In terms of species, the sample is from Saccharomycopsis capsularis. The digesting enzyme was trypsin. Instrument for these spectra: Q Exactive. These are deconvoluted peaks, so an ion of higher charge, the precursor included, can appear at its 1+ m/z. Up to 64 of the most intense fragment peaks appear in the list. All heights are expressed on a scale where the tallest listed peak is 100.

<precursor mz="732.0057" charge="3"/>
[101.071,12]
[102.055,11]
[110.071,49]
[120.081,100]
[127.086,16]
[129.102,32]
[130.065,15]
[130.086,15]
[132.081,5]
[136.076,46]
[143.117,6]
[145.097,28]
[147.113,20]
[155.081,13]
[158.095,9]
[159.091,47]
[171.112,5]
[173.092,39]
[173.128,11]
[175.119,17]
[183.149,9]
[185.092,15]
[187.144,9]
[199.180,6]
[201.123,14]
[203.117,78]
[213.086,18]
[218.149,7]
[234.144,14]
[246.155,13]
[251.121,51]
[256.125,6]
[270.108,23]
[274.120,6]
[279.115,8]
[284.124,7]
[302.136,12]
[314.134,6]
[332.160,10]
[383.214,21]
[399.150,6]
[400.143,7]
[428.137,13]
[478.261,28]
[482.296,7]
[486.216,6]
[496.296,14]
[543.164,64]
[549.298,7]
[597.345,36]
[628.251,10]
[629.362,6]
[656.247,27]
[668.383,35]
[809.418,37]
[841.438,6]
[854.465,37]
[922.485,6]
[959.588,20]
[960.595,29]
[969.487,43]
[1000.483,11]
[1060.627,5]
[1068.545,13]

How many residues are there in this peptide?
The peptide has 20 residues.

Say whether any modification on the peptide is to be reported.
No, none.

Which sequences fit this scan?
FMGPDEGTSGFVDWATLHAR
Confidence: near certain

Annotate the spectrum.
102.055: E immonium, 110.071: H immonium, 120.081: F immonium, 159.091: W immonium, 175.119: y1+, 246.155: y2+, 251.121: a2+, 270.108: int GPD, 279.115: b2+, 383.214: y3+, 399.150: int GPDE, 496.296: y4+, 597.345: y5+, 668.383: y6+, 854.465: y7+, 969.487: y8+, 1068.545: y9+

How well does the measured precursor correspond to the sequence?
Expected m/z 732.0056; deviation +0.2 ppm.